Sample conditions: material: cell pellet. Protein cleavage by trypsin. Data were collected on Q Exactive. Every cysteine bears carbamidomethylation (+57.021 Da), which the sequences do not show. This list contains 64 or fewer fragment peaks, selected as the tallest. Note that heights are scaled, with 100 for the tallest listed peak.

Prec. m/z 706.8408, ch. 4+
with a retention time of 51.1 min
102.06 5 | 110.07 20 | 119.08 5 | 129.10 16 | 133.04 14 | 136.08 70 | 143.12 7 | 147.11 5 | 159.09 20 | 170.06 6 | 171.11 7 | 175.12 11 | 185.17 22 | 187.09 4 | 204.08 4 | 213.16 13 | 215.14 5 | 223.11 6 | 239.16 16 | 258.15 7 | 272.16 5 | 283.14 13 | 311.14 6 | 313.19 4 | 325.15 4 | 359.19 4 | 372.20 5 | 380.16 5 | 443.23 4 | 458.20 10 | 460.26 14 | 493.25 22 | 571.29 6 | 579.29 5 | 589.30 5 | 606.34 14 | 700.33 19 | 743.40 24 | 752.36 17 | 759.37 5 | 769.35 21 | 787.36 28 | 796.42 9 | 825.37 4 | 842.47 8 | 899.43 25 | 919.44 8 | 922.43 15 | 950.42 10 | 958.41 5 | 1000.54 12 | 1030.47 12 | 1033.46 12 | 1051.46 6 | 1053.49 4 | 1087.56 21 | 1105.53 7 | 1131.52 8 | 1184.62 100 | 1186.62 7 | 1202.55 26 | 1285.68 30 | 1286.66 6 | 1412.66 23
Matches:
  ERGDLESYTCASGITPSGTVHIGNFR 0.99
Modified residues: only the fixed ones; Theoretical neutral mass: 2823.3246 Da; Matched intensity: 61%; Cleavages seen: 15 of 25; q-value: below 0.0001; Measured neutral mass: 2823.334 Da
Interpreted peaks:
102.06 5 "a1" | 110.07 20 "imm. H" | 119.08 5 "n/a" | 129.10 16 "n/a" | 133.04 14 "imm. C(cam)" | 136.08 70 "imm. Y" | 143.12 7 "internal GI-28" | 147.11 5 "n/a" | 159.09 20 "n/a" | 170.06 6 "n/a" | 171.11 7 "internal GI" | 175.12 11 "y1" | 185.17 22 "n/a" | 187.09 4 "n/a" | 204.08 4 "n/a" | 213.16 13 "n/a" | 215.14 5 "internal IT" | 223.11 6 "n/a" | 239.16 16 "n/a" | 258.15 7 "internal SGI" | 272.16 5 "internal GIT" | 283.14 13 "n/a" | 311.14 6 "n/a" | 313.19 4 "n/a" | 325.15 4 "n/a" | 359.19 4 "internal SGIT" | 372.20 5 "y6^2" | 380.16 5 "n/a" | 443.23 4 "n/a" | 458.20 10 "b4" | 460.26 14 "n/a" | 493.25 22 "y4" | 571.29 6 "b5" | 579.29 5 "internal PSGTVH" | 589.30 5 "n/a" | 606.34 14 "y5" | 700.33 19 "b6" | 743.40 24 "y6" | 752.36 17 "n/a" | 759.37 5 "a7" | 769.35 21 "b7-18" | 787.36 28 "b7" | 796.42 9 "n/a" | 825.37 4 "n/a" | 842.47 8 "y7" | 899.43 25 "n/a" | 919.44 8 "n/a" | 922.43 15 "a8" | 950.42 10 "b8" | 958.41 5 "n/a" | 1000.54 12 "y9" | 1030.47 12 "n/a" | 1033.46 12 "b9-18" | 1051.46 6 "b9" | 1053.49 4 "n/a" | 1087.56 21 "y10" | 1105.53 7 "n/a" | 1131.52 8 "n/a" | 1184.62 100 "y11" | 1186.62 7 "n/a" | 1202.55 26 "n/a" | 1285.68 30 "y12" | 1286.66 6 "n/a" | 1412.66 23 "n/a"